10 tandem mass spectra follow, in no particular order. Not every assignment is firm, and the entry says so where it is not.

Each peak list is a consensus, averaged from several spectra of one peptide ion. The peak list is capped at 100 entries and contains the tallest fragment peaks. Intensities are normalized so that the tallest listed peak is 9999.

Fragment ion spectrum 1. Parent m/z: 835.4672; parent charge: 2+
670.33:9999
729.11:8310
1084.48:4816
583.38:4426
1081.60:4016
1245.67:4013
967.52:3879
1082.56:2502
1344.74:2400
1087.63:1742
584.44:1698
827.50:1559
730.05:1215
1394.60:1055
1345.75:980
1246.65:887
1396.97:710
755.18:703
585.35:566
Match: NVIVYNAIISGIHEK (strong)
Annotated peaks:
670.33,y6
729.11,y13++
583.38,y5
1081.60,y10
967.52,y9
1082.56,y10 isotope
1087.63,b10
584.44,y5 isotope
1394.60,b13

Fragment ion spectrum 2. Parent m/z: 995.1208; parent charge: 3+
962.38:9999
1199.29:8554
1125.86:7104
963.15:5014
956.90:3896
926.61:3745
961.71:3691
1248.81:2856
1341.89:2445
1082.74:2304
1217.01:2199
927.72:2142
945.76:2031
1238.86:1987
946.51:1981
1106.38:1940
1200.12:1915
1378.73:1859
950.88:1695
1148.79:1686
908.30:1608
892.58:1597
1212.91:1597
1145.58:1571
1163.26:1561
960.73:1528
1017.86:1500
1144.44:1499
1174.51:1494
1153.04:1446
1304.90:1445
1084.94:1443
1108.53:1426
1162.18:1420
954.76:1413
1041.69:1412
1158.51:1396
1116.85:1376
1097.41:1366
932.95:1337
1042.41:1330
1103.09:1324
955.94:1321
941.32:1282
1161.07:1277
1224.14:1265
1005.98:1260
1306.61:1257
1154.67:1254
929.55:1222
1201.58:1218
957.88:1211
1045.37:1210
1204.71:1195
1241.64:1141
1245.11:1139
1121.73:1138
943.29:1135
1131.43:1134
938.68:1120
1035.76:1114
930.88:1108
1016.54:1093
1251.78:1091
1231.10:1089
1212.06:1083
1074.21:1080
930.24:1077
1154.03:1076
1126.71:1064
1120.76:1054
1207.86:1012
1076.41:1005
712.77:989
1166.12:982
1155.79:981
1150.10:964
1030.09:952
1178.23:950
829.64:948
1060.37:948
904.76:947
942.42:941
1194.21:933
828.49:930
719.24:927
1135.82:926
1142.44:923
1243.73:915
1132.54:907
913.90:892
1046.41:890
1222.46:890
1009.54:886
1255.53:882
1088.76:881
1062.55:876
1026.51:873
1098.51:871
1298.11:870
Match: DGEADVFSYADDENDSVIDPYIGVHLK (strong)
Annotated peaks:
1199.29,y21++
1125.86,y20++
956.90,y26+++
926.61,y8
1248.81,y22++
1341.89,y24++
927.72,y8 isotope
1041.69,y9
1154.67,y10
1155.79,y10 isotope

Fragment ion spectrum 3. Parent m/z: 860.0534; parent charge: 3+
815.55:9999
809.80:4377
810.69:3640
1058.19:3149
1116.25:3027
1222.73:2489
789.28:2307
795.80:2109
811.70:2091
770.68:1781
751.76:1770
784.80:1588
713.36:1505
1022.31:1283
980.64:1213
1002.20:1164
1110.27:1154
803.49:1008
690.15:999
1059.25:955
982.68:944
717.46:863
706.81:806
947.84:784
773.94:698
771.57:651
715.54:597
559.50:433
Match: QGGASQSDKTPEELFHPLGADS[Phospho]QV (very weak) or QGGASQSDKT[Phospho]PEELFHPLGADSQV (very weak) or QGGAS[Phospho]QSDKTPEELFHPLGADSQV (very weak) or QGGASQS[Phospho]DKTPEELFHPLGADSQV (very weak)
Annotated peaks, taking the likeliest candidate:
809.80,y14++
713.36,b8-H2O

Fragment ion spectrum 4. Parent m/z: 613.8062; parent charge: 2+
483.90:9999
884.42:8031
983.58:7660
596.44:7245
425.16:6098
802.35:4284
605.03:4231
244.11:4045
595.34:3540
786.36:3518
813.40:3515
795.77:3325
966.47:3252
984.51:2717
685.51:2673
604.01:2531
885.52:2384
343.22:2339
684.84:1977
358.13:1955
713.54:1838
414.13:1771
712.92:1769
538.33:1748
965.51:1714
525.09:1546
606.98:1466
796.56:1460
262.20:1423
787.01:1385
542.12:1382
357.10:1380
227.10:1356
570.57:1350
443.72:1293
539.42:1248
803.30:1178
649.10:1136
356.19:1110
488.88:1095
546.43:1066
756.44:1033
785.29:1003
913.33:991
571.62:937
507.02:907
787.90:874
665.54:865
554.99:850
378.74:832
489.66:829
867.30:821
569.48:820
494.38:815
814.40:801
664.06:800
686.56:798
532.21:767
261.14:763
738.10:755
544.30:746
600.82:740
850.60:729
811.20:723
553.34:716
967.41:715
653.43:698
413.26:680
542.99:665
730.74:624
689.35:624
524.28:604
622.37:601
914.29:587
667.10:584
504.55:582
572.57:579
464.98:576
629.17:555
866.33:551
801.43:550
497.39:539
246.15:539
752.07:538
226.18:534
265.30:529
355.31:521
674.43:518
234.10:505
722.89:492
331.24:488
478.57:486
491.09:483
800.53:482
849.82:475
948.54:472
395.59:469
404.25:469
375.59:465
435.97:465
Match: DQVAQFIYDK (very strong)
Annotated peaks:
884.42,y7
983.58,y8
425.16,y3
802.35,b7
605.03,p-H2O++
244.11,b2
813.40,y6
984.51,y8 isotope
685.51,y5
885.52,y7 isotope
343.22,b3
414.13,b4
538.33,y4
965.51,b8
262.20,y2
227.10,b2-NH3
803.30,b7 isotope
814.40,y6 isotope
686.56,y5 isotope
689.35,b6
524.28,b5-H2O
226.18,b2-H2O
948.54,b8-NH3

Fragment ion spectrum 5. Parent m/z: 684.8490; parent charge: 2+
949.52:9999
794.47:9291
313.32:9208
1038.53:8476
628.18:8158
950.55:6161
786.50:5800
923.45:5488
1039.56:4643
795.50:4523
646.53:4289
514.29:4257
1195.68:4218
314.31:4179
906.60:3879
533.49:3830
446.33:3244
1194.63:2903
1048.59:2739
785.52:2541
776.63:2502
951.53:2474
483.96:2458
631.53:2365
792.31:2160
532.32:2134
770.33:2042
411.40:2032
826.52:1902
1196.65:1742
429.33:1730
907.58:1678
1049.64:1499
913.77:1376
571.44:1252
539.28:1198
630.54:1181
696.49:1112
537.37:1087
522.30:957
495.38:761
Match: GVFVYDIEDRR (very strong)
Protein: Ornithine aminotransferase (OAT, Q6LFH8) | Residues: 37-47 | Species: Plasmodium falciparum
Annotated peaks:
794.47,b7
313.32,y2-H2O
1038.53,b9
923.45,b8
1039.56,b9 isotope
795.50,b7 isotope
533.49,y8++
446.33,y3
1194.63,b10
1048.59,y8-NH3
785.52,y6-H2O
483.96,y7++
429.33,y3-NH3
1049.64,y8-NH3 isotope

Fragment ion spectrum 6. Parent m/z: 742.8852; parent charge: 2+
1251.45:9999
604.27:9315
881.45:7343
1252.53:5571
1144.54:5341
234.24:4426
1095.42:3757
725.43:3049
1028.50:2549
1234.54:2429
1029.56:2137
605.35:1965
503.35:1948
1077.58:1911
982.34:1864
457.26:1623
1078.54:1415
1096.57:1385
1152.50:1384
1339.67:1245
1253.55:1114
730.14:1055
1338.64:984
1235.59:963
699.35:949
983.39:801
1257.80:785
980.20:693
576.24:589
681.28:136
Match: DLLDFYNTLGVSK (very strong)
Annotated peaks:
1251.45,b11
604.27,y6 or b5
881.45,y8
1252.53,b11 isotope
234.24,y2
1095.42,b9
1028.50,y9
1234.54,b11-NH3
503.35,y5
1077.58,b9-H2O
982.34,b8
457.26,b4
1096.57,b9 isotope
1152.50,b10
1338.64,b12
1235.59,b11-NH3 isotope
983.39,b8 isotope
576.24,a5

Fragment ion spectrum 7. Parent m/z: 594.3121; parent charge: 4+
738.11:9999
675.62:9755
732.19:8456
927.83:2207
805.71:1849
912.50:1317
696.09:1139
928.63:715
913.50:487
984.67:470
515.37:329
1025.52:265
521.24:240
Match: YNDKPFFIVEHPQIMSPLAK (strong)
Annotated peaks:
738.11,y19+++
675.62,y12++
732.19,y13++
927.83,y16++
805.71,y14++
912.50,b7
696.09,b11++
913.50,b7 isotope
984.67,y9
515.37,y5
1025.52,b8
521.24,b4

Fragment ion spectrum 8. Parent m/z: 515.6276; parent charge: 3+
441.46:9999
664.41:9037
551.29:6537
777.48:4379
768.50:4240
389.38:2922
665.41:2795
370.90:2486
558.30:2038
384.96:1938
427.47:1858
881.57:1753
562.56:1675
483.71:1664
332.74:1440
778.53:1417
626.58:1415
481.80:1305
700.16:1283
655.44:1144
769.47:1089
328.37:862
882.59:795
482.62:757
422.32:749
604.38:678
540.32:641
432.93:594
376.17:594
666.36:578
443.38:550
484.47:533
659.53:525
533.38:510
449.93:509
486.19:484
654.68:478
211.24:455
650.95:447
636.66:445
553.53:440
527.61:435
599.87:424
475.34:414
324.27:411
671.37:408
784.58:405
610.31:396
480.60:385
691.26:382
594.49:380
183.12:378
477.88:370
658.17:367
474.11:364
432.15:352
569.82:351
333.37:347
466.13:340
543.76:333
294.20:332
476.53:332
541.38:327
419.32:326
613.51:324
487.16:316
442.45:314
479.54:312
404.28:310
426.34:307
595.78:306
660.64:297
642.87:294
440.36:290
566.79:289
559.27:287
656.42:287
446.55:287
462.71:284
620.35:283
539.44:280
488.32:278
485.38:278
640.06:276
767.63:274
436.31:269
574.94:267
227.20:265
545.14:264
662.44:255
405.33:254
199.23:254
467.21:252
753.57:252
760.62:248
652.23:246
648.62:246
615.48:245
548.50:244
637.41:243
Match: SKNIDPLLLEQFK (very strong)
Annotated peaks:
441.46,b8++
664.41,y5
551.29,y4
777.48,y6
768.50,b7
389.38,y6++
558.30,b5
384.96,b7++
881.57,b8
562.56,b10++
332.74,y5++
778.53,y6 isotope
626.58,b11++
700.16,b12++
655.44,b6
769.47,b7 isotope
328.37,b6++
882.59,b8 isotope
422.32,y3
443.38,b4
294.20,y2
559.27,b5 isotope

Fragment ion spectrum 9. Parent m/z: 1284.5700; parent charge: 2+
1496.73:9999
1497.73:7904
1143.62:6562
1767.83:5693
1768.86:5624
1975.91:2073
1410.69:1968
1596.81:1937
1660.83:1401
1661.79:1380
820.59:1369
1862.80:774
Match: DLDDENVGDVSMDDVELIMSQTK (weak)
Annotated peaks:
1496.73,y13
1497.73,y13 isotope
1767.83,y16
1768.86,y16 isotope
820.59,y7

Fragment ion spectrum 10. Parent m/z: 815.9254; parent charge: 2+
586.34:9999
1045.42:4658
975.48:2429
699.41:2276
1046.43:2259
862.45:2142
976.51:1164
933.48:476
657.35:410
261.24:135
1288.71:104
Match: DNNVNVIYIPLDNK (strong)
Annotated peaks:
586.34,y5
1045.42,b9
975.48,y8
699.41,y6
1046.43,b9 isotope
862.45,y7
976.51,y8 isotope
261.24,y2

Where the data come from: Source organism: Plasmodium falciparum. Fragmentation method: CID. MS2 resolution: low (0.5 m/z tolerance).